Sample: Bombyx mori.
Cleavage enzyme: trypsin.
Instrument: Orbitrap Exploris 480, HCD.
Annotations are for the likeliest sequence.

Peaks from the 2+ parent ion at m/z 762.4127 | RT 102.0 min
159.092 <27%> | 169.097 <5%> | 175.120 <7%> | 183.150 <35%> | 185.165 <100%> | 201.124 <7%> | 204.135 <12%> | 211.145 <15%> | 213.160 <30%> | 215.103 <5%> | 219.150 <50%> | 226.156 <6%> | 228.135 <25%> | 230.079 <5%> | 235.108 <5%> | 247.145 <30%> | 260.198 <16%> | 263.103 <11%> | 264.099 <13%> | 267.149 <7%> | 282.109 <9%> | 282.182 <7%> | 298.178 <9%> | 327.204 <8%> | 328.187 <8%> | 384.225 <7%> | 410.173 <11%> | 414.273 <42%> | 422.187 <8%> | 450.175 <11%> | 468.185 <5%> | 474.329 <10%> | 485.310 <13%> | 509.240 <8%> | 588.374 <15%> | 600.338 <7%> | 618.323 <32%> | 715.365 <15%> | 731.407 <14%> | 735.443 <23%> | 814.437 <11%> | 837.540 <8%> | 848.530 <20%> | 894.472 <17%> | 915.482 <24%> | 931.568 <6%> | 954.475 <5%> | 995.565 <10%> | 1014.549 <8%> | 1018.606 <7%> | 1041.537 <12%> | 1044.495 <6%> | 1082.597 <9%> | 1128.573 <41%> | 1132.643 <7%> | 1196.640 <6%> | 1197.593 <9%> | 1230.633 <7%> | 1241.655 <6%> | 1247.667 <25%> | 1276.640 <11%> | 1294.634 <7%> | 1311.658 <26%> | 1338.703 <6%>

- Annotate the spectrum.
  185.17 (a(2)) | 213.16 (b(2)) | 1311.66 (y(11)) | 1247.67 (y(11)-CH4SO) | 735.44 (y(6)) | 848.53 (y(7)) | 260.20 (y(2)) | 588.37 (y(5)) | 474.33 (y(4)) | 995.57 (y(8)) | 1082.60 (y(9)) | 328.19 (b(3)) | 1294.63 (y(11)-NH3) | 1132.64 (y(10)-CH4SO) | 931.57 (y(8)-CH4SO) | 1196.64 (y(10))

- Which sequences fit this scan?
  {"IVDNSM[Oxidation]LFNTLLK": "confident, 99%"}
Apparently also in the isolation window: VFFDVTVDDAPLGK, 2+, precursor 761.89. Ions: 204.14 (y(2)) | 247.15 (b(2)) | 414.27 (y(4)) | 485.31 (y(5)) | 509.24 (b(4)) | 600.34 (y(6)) | 715.37 (y(7)) | 814.44 (y(8)) | 915.48 (y(9)) | 1014.55 (y(10)) | 1276.64 (y(12))